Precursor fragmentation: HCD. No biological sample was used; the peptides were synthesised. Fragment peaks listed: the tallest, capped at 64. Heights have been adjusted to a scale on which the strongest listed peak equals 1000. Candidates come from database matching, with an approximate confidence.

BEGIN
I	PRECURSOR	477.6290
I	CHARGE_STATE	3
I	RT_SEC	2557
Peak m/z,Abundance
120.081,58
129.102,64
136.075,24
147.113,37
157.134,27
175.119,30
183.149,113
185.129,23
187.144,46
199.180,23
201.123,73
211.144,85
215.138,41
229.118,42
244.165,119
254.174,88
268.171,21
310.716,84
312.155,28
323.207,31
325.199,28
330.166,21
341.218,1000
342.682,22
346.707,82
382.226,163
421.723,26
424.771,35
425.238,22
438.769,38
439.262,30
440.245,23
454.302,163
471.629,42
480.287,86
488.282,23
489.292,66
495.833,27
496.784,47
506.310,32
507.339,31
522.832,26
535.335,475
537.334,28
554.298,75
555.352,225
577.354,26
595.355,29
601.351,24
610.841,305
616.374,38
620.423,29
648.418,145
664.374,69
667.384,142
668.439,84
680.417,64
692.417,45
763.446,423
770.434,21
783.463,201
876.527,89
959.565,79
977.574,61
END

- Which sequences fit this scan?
  APRPLIDLTIPPK (confident, 99%)

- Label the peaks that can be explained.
  y1-H2O 129.102
y1 147.113
int. PL-CO 183.149
int. LT-CO 187.144
int. ID-CO 201.123
int. PL 211.144
int. LT 215.138
int. ID 229.118
y2 244.165
b5++ 268.171
int. DLT-H2O 312.155
y3-H2O 323.207
b3 325.199
int. DLT 330.166
y3 341.218
b7++ 382.226
b8++ 438.769
y4 454.302
parent-H2O+++ 471.629
b9-H2O++ 480.287
b9++ 489.292
a5 507.339
b5 535.335
y5-H2O 537.334
y5 555.352
a6 620.423
b6 648.418
y6 668.439
y12++ 680.417
b7 763.446
y7 783.463
b8 876.527
b9-H2O 959.565
b9 977.574

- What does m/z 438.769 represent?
  Peak m/z 438.769 -> b8++: the first 8 residues (APRPLIDL), charge 2+.

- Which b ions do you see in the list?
  b3, b5, b6, b7, b8 and b9.

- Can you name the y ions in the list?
  y1, y2, y3, y4, y5, y6, y7 and y12.

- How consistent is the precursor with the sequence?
  The computed m/z is 477.6292; the error is therefore -0.4 ppm.